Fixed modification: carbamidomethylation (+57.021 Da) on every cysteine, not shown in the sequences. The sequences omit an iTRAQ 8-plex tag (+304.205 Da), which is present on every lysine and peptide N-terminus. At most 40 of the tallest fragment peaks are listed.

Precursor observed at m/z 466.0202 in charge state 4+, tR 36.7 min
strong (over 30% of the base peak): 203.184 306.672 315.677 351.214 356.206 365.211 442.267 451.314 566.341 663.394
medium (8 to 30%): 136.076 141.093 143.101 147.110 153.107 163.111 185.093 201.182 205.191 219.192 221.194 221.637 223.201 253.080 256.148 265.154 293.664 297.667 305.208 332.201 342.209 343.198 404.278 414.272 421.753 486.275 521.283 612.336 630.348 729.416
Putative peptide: HSTVLENLPDK - firm
PTMs: only the fixed ones
Chemical formula: C68[13C]14H137N21[15N]2O25
Monoisotopic mass: 1860.0566 Da
Precursor error: -2.7 ppm
Intensity explained: 61%
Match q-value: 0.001
Observed mass: 1860.052 Da
Stretches of unproven order: N7-L8
What each peak is: b3-H2O²⁺ (306.672) | y1 (451.314) | b4-H2O²⁺ (356.206) | b4²⁺ (365.211) | b3²⁺ (315.677) | y2 (566.341) | y3 (663.394) | b1 (442.267) | b4 (729.416) | b1²⁺ (221.637) | y3²⁺ (332.201) | b5²⁺ (421.753) | b3-H2O (612.336) | b2²⁺ (265.154) | b3 (630.348) | b2-H2O²⁺ (256.148) | b6²⁺ (486.275) | a1 (414.272)

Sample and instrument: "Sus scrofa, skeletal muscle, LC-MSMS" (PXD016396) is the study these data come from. The origin of the sample is Sus scrofa domesticus. Sample details: run type: fraction series; strain: Duroc x Landrace x Large White crossbred; material: longissimus dorsi skeletal muscle; multiplexed diets: control (1.31% lysine), lysine deficiency (0.83% lysine), lysine rescue, pooled reference; fraction: 12. Protease: trypsin. The instrument in this experiment was Orbitrap Fusion; ions were fragmented by HCD.